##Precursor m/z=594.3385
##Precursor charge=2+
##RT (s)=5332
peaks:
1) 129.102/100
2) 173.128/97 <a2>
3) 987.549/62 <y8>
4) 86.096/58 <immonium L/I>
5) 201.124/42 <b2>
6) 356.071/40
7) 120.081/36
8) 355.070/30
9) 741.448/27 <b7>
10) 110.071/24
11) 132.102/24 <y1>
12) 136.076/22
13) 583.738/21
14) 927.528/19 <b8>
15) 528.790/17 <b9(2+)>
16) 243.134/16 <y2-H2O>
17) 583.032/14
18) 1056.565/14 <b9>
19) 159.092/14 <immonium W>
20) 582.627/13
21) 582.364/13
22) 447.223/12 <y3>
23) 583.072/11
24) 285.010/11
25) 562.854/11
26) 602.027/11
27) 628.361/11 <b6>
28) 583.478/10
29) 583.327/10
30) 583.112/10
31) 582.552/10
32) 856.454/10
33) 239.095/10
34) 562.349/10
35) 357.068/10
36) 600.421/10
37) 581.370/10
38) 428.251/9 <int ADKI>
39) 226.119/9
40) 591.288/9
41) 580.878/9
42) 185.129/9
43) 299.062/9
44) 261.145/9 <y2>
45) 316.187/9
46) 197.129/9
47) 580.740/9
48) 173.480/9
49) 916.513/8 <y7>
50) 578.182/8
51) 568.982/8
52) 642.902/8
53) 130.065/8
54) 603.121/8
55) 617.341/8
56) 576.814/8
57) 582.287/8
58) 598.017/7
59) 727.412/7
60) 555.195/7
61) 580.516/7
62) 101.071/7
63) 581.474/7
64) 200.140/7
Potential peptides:
- TVADKILWEI [99%]
Precursor mass error: +2.2 ppm; Explained intensity: 40%; Organism: Homo sapiens; Stretches of unproven order: T1-V2, D4-I6

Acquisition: This sample is of Homo sapiens origin. Sample details: run type: fraction series; strain: SK-N-MC expressing HLA-A*02:01; material: cells; health: Ewing sarcoma; treatment: interferon gamma; dose: 100 IU/mL; time: 24 h; extract: HLA class I peptides (bb7.2 immunoprecipitation); fraction: 5. Sample preparation did not include digestion with a protease. These are HCD spectra acquired on Orbitrap Fusion.